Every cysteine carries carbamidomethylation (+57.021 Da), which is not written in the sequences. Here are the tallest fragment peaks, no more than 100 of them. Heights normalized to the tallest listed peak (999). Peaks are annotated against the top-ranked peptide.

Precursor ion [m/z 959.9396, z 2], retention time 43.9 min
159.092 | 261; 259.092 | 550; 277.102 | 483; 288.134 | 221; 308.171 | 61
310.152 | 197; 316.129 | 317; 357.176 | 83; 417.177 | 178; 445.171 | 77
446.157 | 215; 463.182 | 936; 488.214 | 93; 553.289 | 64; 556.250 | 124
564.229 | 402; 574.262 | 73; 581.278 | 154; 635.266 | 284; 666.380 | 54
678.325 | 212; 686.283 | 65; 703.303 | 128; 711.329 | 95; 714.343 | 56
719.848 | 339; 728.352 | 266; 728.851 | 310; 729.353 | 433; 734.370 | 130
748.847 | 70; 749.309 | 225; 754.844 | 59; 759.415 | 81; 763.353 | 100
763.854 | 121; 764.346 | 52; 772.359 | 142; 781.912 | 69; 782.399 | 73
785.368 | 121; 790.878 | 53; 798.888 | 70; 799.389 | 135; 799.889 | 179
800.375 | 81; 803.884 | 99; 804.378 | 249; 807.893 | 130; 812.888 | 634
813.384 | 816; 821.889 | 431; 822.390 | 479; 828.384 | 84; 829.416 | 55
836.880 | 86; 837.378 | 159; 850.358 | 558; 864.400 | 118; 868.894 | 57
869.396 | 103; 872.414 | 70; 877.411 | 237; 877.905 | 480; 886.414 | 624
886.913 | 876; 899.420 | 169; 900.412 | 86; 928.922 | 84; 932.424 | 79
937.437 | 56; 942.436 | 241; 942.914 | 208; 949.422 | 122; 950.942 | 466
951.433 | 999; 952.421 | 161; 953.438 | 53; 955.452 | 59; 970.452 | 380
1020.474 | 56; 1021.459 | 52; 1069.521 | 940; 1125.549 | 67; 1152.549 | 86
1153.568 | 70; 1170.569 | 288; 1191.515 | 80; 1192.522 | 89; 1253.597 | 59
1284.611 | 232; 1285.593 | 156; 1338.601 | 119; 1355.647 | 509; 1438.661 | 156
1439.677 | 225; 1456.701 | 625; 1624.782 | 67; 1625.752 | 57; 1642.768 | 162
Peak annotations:
159.092  imm W
259.092  y2-H2O
277.102  y2
288.134  TW internal
308.171  b3
316.129  WE internal
417.177  TWE internal
445.171  y3-H2O
463.182  y3
488.214  ATWE internal
553.289  a5
564.229  y4
581.278  b5
635.266  y5
678.325  b13++
719.848  b14-H2O++
728.352  b6
728.851  b14++
729.353  b14++ iso1
749.309  y6
785.368  b7
812.888  b15-H2O++
813.384  b15-NH3++
821.889  b15++
822.390  b15++ iso1
850.358  y7
877.411  b16-H2O++
877.905  b16-NH3++
886.414  b16++
886.913  b16++ iso1
899.420  b8
949.422  y8
950.942  p-H2O++
951.433  p-NH3++
970.452  b9
1069.521  b10
1152.549  b11-H2O
1170.569  b11
1191.515  y11
1192.522  y11 iso1
1284.611  b12
1338.601  y12
1355.647  b13
1439.677  b14-NH3
1456.701  b14
1625.752  b15-NH3
1642.768  b15
Proposed peptide: VAHSWFGNAVTNATWEE - 99%
PTMs: none
Explained intensity: 75%

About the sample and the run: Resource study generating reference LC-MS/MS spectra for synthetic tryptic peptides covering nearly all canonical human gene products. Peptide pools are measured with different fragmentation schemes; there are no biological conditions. Sample details: run type: standard. Precursor fragmentation: HCD. Sample: chemically synthesised peptides.